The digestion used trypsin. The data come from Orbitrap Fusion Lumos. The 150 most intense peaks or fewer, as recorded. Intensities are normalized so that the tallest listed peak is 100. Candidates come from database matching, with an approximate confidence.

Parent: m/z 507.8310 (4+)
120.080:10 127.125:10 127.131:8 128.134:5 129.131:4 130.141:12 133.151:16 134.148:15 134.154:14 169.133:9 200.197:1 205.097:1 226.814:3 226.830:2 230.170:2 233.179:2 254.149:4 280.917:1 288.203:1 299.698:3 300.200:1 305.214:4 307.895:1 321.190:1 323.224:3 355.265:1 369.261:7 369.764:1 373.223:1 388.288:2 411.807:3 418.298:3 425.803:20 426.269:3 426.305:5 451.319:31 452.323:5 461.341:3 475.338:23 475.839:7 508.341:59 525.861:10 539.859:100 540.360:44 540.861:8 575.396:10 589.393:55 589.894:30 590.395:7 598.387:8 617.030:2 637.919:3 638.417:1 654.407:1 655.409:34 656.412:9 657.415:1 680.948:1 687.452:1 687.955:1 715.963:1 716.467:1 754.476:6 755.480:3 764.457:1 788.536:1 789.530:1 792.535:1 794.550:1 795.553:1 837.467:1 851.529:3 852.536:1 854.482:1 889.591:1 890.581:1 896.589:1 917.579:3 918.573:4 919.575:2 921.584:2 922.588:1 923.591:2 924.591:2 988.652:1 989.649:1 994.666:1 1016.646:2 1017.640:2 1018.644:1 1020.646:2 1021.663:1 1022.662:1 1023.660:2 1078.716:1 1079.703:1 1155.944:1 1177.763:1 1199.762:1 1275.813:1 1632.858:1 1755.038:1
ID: [+304.2071]-K[+304.2071]LVEVPVGFK[+304.2071]
Assignment confidence: 0.99
Mass error: -0.8 ppm
Cleavages seen: 9 of 9
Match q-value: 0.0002
Ions assigned: 120.080 Imm-F | 127.125 tag reporter | 127.131 tag reporter | 128.134 tag reporter | 129.131 tag reporter | 130.141 tag reporter | 133.151 tag reporter | 134.148 tag reporter | 134.154 tag reporter | 205.097 internal GF | 254.149 internal PVG | 299.698 y2++ | 300.200 y2++ M+1 | 305.214 intact tag | 369.261 b1++ | 369.764 b1++ M+1 | 425.803 b2++ | 426.269 y5++ | 426.305 b2++ M+1 | 451.319 y1 | 452.323 y1 M+1 | 475.338 b3++ | 475.839 b3++ M+1 | 539.859 b4++ | 540.360 b4++ M+1 | 540.861 b4++ M+2 | 589.393 b5++ | 589.894 b5++ M+1 | 590.395 b5++ M+2 | 598.387 y2 | 637.919 b6++ | 638.417 b6++ M+1 | 655.409 y3 | 656.412 y3 M+1 | 657.415 y3 M+2 | 687.452 b7++ | 687.955 b7++ M+1 | 715.963 b8++ | 716.467 b8++ M+1 | 754.476 y4 | 755.480 y4 M+1 | 851.529 y5 | 852.536 y5 M+1 | 1078.716 b4